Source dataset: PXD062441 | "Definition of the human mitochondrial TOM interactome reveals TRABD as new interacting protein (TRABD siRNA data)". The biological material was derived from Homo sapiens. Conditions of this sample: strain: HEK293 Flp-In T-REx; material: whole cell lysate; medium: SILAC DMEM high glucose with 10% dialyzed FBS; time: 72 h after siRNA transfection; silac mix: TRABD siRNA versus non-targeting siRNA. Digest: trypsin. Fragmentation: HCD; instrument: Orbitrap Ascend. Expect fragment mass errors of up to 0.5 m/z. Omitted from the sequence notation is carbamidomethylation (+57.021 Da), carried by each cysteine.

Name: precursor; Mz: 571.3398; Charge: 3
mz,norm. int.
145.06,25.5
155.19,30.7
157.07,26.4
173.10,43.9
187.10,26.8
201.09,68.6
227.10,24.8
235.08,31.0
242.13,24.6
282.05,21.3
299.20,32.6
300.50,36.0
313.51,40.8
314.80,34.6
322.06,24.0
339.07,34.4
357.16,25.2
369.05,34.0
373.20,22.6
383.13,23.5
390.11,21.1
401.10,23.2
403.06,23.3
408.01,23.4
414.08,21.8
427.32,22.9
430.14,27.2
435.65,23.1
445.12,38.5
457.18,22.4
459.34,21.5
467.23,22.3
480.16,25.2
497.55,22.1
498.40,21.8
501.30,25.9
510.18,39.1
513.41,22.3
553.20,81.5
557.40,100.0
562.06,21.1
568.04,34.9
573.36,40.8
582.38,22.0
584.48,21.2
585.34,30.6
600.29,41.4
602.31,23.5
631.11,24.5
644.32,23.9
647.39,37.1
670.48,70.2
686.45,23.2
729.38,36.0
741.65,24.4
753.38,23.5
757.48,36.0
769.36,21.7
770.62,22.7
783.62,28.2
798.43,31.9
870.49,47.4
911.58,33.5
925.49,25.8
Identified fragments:
* 155.19 = y1 +K[Label:13C(6)15N(2)]
* 557.40 = y5
* 670.48 = y6 +I
* 783.62 = y7 +L
* 870.49 = y8 +S
* 600.29 = y11 2+ +TDI
* 299.20 = b3 +VQA
* 513.41 = b5 +LT
* 729.38 = b7 +TD
* 770.62 = b15-H2O 2+
First choice: VQALTTDISLIFAALK[Label:13C(6)15N(2)] (99%)
Molecular formula: C73[13C]6H134N16[15N]2O23
Calculated mass: 1711.0011 Da
Precursor mass error: -2.1 ppm
Backbone bonds with an ion: 8 of 15
Protein: La-related protein 1 (LARP1, Q6PKG0)
Organism: Homo sapiens
Residues whose order the peaks leave open: V1-A3, L4-T5, T6-D7, F12-L15